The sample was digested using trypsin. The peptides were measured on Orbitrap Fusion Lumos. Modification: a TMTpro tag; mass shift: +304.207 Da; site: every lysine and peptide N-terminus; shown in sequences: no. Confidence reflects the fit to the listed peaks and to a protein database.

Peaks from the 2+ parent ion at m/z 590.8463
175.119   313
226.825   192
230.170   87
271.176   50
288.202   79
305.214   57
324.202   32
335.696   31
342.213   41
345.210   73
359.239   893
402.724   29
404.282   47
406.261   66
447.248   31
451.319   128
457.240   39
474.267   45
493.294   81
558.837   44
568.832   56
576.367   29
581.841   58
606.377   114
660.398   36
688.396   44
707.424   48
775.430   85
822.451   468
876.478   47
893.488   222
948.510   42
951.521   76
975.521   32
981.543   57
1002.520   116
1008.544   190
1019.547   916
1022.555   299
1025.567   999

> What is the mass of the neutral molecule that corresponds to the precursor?
Multiplying (m/z − 1.00728) by 2 gives a neutral mass of 1179.678 Da.

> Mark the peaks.
175.119 y1 | 288.202 y2 | 359.239 y3 | 474.267 y4 | 688.396 y6 | 775.430 y7 | 406.261 b1 | 493.294 b2 | 606.377 b3 | 707.424 b4 | 822.451 b5 | 893.488 b6 | 271.176 y2-NH3 | 342.213 y3-NH3 | 457.240 y4-NH3 | 335.696 y6-H2O²⁺ | 581.841 parent-H2O²⁺ | 305.214 whole tag

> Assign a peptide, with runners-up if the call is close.
TSLTDALR, confident, 99%

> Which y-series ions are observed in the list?
y1, y2, y3, y4, y6 and y7.

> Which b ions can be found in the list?
b1, b2, b3, b4, b5 and b6.